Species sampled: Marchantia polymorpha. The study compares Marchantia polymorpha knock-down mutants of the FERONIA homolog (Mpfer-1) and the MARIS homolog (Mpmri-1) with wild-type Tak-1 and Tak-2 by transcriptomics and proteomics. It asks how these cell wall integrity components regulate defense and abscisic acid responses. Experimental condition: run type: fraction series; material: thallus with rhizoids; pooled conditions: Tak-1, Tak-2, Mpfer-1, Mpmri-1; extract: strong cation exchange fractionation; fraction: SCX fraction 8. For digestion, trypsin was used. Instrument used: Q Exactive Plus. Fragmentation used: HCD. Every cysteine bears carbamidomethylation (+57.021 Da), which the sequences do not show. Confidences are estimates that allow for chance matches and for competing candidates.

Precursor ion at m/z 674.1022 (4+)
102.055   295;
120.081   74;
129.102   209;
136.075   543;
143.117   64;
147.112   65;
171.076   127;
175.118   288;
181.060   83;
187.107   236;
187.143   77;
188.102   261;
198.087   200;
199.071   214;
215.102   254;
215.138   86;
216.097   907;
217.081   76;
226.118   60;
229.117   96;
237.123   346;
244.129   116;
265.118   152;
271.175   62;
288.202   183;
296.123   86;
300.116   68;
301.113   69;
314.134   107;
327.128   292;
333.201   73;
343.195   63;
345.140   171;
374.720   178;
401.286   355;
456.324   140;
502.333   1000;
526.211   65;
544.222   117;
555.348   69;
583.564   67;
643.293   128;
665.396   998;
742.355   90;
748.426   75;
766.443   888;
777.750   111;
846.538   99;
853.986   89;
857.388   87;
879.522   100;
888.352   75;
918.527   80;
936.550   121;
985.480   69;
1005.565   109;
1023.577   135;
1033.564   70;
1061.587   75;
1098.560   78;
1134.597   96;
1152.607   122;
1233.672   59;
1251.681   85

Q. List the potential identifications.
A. NTEPSETEVVDKIVESGLTYTIIR
P(correct): 99%

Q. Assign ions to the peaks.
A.
- 102.055: E immonium
- 136.075: Y immonium
- 175.118: y1
- 187.107: internal-VD-CO
- 187.143: internal-LT-CO
- 188.102: a2
- 198.087: b2-H2O
- 199.071: b2-NH3
- 215.102: internal-VD
- 215.138: internal-LT
- 216.097: b2
- 217.081: internal-SE
- 229.117: internal-EV
- 237.123: internal-TY-CO
- 244.129: internal-DK
- 265.118: internal-TY
- 271.175: y2-NH3
- 288.202: y2
- 296.123: internal-EPS-H2O
- 314.134: internal-EPS
- 327.128: b3-H2O
- 333.201: y5^2
- 343.195: internal-VDK
- 345.140: b3
- 374.720: y6-H2O^2
- 401.286: y3
- 502.333: y4
- 544.222: internal-PSETE
- 643.293: internal-PSETEV
- 665.396: y5
- 748.426: y6-H2O
- 766.443: y6
- 853.986: y15^2
- 879.522: y7
- 888.352: b8
- 918.527: y8-H2O
- 936.550: y8
- 1005.565: y9-H2O
- 1023.577: y9
- 1134.597: y10-H2O
- 1233.672: y11-H2O
- 1251.681: y11